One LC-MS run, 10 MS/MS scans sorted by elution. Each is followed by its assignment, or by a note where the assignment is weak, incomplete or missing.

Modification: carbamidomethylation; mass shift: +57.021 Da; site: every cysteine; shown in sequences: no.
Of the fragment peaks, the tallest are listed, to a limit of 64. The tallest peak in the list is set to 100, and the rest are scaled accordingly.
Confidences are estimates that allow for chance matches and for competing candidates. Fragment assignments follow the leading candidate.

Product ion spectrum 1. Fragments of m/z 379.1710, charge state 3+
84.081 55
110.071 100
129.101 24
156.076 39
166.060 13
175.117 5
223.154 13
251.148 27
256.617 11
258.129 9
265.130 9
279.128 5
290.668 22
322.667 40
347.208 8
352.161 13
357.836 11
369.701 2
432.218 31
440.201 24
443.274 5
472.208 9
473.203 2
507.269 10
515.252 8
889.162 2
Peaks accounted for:
y1 +R 175.12
y4 +GAE 432.22
b5^2 279.13
b2-H2O 258.13
precursor-CH4SO^3 357.84
imm(K-NH3) 84.08
imm(H) 110.07
Suggested sequence: KM[Oxidation]SGHM[Oxidation]GAER
P(correct): 0.90
Competing matches: none
Calculated mass: 1134.4910 Da; Bond coverage: 3 of 9; Residues whose order the peaks leave open: K1-H5, G7-E9

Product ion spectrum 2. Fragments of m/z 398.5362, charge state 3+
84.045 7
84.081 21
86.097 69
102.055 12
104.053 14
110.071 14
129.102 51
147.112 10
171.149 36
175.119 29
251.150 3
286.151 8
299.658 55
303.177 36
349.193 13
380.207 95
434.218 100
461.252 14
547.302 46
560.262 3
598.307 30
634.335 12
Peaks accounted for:
y1 +R 175.12
y2 +Q 303.18
y3 +M 434.22
y4 +L 547.30
y5 +S 634.34
b5 560.26
y2-NH3 286.15
imm(E-H2O) 84.05
imm(K-NH3) 84.08
imm(L/I) 86.10
imm(E) 102.06
imm(M) 104.05
Suggested sequence: SKTNESLMQR
P(correct): 0.98
Competing matches: none
Calculated mass: 1192.5870 Da; Bond coverage: 5 of 9; Residues whose order the peaks leave open: S1-E5

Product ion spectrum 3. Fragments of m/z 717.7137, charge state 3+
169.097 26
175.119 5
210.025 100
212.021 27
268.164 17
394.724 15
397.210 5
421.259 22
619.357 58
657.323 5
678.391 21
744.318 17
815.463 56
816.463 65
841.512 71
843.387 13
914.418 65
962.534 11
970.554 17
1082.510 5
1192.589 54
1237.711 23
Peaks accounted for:
y8 841.51
y8^2 421.26
y9 +E 970.55
y12 +PAV 1237.71
y12^2 619.36
b8 744.32
b9 +V 843.39
b10 +A 914.42
b12 +PA 1082.51
int AP 169.10
int VAP 268.16
int PAVE 397.21
Suggested sequence: DAAKAGDDVAPAVEPAVKVEAK
P(correct): 0.90
Competing matches: none
Calculated mass: 2150.1219 Da; Bond coverage: 6 of 21; Residues whose order the peaks leave open: D1-D8, P11-A12, P15-K22

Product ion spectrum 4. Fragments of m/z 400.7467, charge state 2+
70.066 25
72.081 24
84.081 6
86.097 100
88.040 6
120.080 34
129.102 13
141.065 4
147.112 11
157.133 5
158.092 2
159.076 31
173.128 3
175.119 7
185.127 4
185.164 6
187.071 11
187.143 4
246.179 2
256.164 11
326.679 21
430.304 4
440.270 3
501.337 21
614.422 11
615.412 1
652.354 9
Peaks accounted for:
y1 +K 147.11
y2 +V 246.18
y4 +AL 430.30
y5 +A 501.34
y6 +I 614.42
b2 +DA 187.07
y1-H2O 129.10
a1 88.04
a2 159.08
int AI-CO 157.13
int AI 185.13
int AIA 256.16
imm(V) 72.08
imm(K-NH3) 84.08
imm(L/I) 86.10
Suggested sequence: DAIAALVK
P(correct): 0.50
Competing matches: DALAAIVK (prob. 0.50)

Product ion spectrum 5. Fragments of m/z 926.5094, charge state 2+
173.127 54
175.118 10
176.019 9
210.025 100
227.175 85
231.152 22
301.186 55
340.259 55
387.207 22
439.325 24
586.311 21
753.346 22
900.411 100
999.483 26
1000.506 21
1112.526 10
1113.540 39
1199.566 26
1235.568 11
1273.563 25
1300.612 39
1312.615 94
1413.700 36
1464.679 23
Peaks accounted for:
y10 1112.53
y11 +S 1199.57
y12 +T 1300.61
y13 +L 1413.70
b2 +IL 227.18
b3 +L 340.26
b4 +V 439.33
Suggested sequence: ILLVLTSHEQLGNTGEK
P(correct): 0.90
Competing matches: none
Calculated mass: 1851.0102 Da; Bond coverage: 6 of 16; Residues whose order the peaks leave open: H8-K17

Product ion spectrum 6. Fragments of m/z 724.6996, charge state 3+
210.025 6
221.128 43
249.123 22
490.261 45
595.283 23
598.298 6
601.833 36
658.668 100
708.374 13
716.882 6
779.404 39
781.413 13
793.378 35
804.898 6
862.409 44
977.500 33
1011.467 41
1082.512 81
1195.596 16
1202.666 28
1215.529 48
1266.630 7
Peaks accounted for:
y6 490.26
y8 +YK 781.41
y10 +DD 1011.47
y11 +A 1082.51
y12 +I 1195.60
y12^2 598.30
y13 +A 1266.63
y20^3 658.67
b8 793.38
b10 +LA 977.50
Suggested sequence: TPHGTDALLAIADDYKGGGATK
P(correct): 0.90
Competing matches: none
Calculated mass: 2171.0859 Da; Bond coverage: 8 of 21; Residues whose order the peaks leave open: T1-P2, H3-L8, Y15-K16, G17-K22

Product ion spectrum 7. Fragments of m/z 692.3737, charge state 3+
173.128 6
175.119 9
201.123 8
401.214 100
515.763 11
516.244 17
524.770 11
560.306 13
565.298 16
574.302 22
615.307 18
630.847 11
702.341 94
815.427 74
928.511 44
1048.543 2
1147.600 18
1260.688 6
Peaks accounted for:
y1 +R 175.12
y3 +PE 401.21
y4 +D 516.24
y5 +V 615.31
y6 +S 702.34
y7 +L 815.43
y8 +I 928.51
b9 1048.54
b9^2 524.77
b10 +V 1147.60
b10^2 574.30
b11 +I 1260.69
b11^2 630.85
b9-H2O^2 515.76
b10-H2O^2 565.30
int TV-CO 173.13
int TV 201.12
Suggested sequence: FKKGDELETVILSVDPER
P(correct): 0.90
Competing matches: none
Calculated mass: 2074.0946 Da; Bond coverage: 8 of 17; Residues whose order the peaks leave open: F1-T9, P16-E17

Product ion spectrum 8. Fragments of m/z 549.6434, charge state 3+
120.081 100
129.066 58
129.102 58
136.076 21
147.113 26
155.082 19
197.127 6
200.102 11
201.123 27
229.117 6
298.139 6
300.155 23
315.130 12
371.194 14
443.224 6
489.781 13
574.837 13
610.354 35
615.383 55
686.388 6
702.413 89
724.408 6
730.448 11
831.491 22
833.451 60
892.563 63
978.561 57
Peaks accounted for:
y1 +K 147.11
y7 730.45
y8 +T 831.49
y9 +F 978.56
y9^2 489.78
y11^2 +AV 574.84
y12^2 +A 610.35
y14^2 +DI 724.41
b2 +GA 129.07
b3 +A 200.10
b4 +D 315.13
y1-H2O 129.10
int DI-CO 201.12
int DI 229.12
int ADI 300.16
int AADI 371.19
imm(F) 120.08
Suggested sequence: GAADIAAVFTGDKGLIK
P(correct): 0.99
Competing matches: none
Calculated mass: 1645.9039 Da; Bond coverage: 9 of 16; Residues whose order the peaks leave open: G1-A2, A7-V8, G11-I16

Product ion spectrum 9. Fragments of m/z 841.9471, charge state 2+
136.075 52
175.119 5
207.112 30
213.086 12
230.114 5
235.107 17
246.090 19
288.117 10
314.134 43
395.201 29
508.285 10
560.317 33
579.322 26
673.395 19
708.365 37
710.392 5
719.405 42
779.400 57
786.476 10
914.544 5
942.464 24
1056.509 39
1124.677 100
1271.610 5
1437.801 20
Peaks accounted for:
y1 +R 175.12
y6 560.32
y7 +L 673.40
y8 +L 786.48
y9 +Q 914.54
y11 +PL 1124.68
y14 +PDT 1437.80
y14^2 719.41
b2 +MN 246.09
y14-H2O^2 710.39
int PDT 314.13
Suggested sequence: MNPDTPLQLLGGISAR
P(correct): 0.90
Competing matches: none
Calculated mass: 1681.8821 Da; Bond coverage: 7 of 15; Residues whose order the peaks leave open: M1-N2, P3-T5, P6-L7, G11-A15

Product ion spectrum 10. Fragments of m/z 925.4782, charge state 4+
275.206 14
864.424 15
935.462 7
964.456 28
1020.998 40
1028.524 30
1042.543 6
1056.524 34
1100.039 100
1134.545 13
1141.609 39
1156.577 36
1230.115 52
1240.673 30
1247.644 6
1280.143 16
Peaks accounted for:
y2 +KK 275.21
y8 864.42
y9 +A 935.46
y11 +AQ 1134.55
y12 +I 1247.64
y18^2 964.46
y19^2 +I 1021.00
y20^2 +A 1056.52
y21^2 +S 1100.04
y22^2 +L 1156.58
y23^2 +F 1230.12
b10 1028.52
b11 +I 1141.61
b12 +V 1240.67
b20-NH3^2 1042.54
Suggested sequence: VVKEGVVSDDIVFLSAIEEADHVIAQASAAMNDKK
P(correct): 0.90
Competing matches: none
Calculated mass: 3697.8873 Da; Bond coverage: 13 of 34; Residues whose order the peaks leave open: V1-D10, E18-V23, A25-Q26, S28-D33

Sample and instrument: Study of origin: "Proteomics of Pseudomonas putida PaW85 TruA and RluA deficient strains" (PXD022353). The sample material stems from Pseudomonas putida KT2440. Recorded for this sample: strain: PaW85 (KT2440 isogenic); material: whole cells; genotype: rluA deletion; medium: M9 glucose + casamino acids; time: mid-log phase. Proteins were proteolysed with trypsin. Acquisition instrument: LTQ Orbitrap XL.